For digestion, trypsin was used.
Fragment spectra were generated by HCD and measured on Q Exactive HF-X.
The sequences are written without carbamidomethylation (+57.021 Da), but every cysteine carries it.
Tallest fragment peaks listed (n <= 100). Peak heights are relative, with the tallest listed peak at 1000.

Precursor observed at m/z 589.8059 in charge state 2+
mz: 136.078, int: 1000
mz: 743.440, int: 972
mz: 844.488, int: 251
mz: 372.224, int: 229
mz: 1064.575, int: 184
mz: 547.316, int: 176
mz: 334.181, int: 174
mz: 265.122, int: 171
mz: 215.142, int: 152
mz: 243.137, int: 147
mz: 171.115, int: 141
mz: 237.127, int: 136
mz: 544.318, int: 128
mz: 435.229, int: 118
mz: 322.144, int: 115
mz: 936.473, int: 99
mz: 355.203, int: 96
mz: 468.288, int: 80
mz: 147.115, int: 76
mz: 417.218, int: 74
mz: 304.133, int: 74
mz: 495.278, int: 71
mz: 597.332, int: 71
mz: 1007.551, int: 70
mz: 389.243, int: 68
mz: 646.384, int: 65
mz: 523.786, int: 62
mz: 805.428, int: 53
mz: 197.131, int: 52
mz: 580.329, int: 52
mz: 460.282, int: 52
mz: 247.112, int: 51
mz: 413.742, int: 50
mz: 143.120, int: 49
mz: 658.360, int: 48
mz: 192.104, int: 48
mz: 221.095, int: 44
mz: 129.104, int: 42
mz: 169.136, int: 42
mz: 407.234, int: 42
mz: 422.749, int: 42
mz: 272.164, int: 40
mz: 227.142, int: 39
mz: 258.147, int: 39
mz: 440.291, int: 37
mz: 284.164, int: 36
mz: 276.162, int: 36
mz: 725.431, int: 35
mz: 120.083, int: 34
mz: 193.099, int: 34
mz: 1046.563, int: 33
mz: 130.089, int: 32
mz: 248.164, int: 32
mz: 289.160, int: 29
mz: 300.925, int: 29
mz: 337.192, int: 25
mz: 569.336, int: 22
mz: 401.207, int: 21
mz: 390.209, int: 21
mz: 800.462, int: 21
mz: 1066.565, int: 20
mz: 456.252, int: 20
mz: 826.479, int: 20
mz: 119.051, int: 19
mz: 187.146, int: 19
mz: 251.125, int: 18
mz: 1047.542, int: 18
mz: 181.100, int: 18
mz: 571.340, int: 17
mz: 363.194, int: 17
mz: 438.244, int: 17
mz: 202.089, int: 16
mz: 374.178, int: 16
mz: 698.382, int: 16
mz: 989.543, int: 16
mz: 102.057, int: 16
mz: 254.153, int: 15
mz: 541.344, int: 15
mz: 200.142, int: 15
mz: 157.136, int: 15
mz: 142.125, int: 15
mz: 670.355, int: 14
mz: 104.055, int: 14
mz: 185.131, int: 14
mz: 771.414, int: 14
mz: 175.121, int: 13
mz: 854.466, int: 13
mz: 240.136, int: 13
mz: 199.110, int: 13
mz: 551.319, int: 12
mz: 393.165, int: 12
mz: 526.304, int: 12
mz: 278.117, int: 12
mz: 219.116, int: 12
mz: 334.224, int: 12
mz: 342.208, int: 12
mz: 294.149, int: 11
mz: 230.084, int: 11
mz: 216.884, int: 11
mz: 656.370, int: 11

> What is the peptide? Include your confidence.
LEMFNPGGSVK
Probability correct: 0.99

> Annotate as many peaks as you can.
102.057 -> imm. E, 104.055 -> imm. M, 120.083 -> imm. F, 129.104 -> y1-H2O, 130.089 -> y1-NH3, 147.115 -> y1, 215.142 -> a2, 243.137 -> b2, 374.178 -> b3, 526.304 -> y6-H2O, 544.318 -> y6, 658.360 -> y7, 805.428 -> y8, 936.473 -> y9
Probable second peptide in the scan: LGYTPVSALEK (2+), giving 171.115 -> b2, 334.181 -> b3, 389.243 -> y3, 435.229 -> b4, 460.282 -> y4, 547.316 -> y5, 646.384 -> y6, 743.440 -> y7, 844.488 -> y8, 1007.551 -> y9, 1064.575 -> y10